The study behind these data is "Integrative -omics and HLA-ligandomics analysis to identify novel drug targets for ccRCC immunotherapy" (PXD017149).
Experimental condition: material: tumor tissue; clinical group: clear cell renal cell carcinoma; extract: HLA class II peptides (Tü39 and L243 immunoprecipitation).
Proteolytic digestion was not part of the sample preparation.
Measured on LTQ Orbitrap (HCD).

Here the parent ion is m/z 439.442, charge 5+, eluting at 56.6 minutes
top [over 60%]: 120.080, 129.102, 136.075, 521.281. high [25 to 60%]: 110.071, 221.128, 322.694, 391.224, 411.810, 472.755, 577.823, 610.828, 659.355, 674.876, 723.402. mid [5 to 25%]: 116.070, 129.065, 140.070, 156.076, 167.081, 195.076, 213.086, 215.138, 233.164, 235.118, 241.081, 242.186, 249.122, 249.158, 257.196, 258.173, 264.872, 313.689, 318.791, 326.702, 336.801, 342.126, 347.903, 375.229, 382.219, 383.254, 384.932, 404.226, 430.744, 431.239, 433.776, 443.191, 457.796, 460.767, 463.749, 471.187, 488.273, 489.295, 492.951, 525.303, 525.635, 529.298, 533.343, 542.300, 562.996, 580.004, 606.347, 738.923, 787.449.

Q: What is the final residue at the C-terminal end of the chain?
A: Proline (P).

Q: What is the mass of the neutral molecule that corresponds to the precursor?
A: 2192.174 Da; that is (m/z − 1.00728) times 5.

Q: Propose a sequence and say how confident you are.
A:
- EETFLKKYLYEIARRHP: near certain

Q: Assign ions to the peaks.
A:
110.07  immonium H
116.07  y1
120.08  immonium F
136.08  immonium Y
235.12  y2-18
241.08  b2-18
342.13  b3-18
375.23  y6(2+)
430.74  y7-18(2+)
431.24  y7-17(2+)
521.28  y8(2+)
525.30  y12(3+)
525.64  y12(3+)+i
533.34  int LKKY
563.00  y13(3+)
577.82  y9(2+)
659.36  y10(2+)
723.40  y11(2+)
787.45  y12(2+)

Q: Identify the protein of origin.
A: Albumin (ALB, P02768), residues 155 to 171.

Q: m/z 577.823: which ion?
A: The ion y9(2+) gives the peak at m/z 577.823; it corresponds to the last 9 residues (LYEIARRHP), charge 2+.

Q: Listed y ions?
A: y1, y6, y8, y9, y10, y11, y12 and y13.